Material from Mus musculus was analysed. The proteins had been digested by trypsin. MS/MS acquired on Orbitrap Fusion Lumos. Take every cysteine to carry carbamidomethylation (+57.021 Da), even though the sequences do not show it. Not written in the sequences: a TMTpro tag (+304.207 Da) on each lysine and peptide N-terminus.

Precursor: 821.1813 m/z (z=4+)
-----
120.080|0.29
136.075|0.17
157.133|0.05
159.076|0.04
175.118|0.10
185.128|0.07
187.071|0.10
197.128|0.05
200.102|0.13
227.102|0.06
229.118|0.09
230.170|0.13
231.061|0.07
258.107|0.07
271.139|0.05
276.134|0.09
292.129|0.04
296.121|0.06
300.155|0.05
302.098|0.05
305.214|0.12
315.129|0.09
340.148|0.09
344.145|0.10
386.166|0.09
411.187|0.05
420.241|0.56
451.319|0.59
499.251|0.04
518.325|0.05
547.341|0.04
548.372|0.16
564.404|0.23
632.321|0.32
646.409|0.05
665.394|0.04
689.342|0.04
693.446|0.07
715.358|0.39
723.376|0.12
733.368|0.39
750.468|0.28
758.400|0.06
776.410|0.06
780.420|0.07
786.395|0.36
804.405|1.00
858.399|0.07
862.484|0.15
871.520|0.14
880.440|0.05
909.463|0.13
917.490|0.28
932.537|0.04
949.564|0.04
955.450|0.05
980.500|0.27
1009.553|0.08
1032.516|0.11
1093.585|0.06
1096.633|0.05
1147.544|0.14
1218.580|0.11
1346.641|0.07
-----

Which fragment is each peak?
120.080 immonium F, 157.133 internal AI-CO, 159.076 internal DA-CO, 185.128 internal AI, 187.071 internal DA, 200.102 internal AQ, 229.118 internal ID, 231.061 internal DD, 258.107 internal AGE, 271.139 internal AQA, 276.134 internal FQ, 300.155 internal AID, 302.098 internal DDA, 305.214 cleaved tag, 315.129 internal DAQ, 344.145 internal IDD, 386.166 internal DAQA, 420.241 b1, 451.319 y1, 564.404 y2, 632.321 b3, 693.446 y3, 715.358 b4-H2O, 733.368 b4, 750.468 y4, 776.410 a5, 786.395 b5-H2O, 804.405 b5, 917.490 b6, 932.537 y6-NH3, 949.564 y6, 1032.516 b7, 1096.633 y7, 1147.544 b8, 1218.580 b9, 1346.641 b10

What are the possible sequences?
DPDTAIDDAQVELDAQALFQAGELK
Certainty: 99%
Other contenders: none close

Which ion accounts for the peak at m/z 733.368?
m/z 733.368 = b4; the first 4 residues (DPDT), charge 1+.

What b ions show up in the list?
b1, b3, b4, b5, b6, b7, b8, b9 and b10.

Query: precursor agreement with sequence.
The calculated m/z equals 821.1813; accordingly, the error equals 0.0 ppm.

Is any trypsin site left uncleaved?
No, none.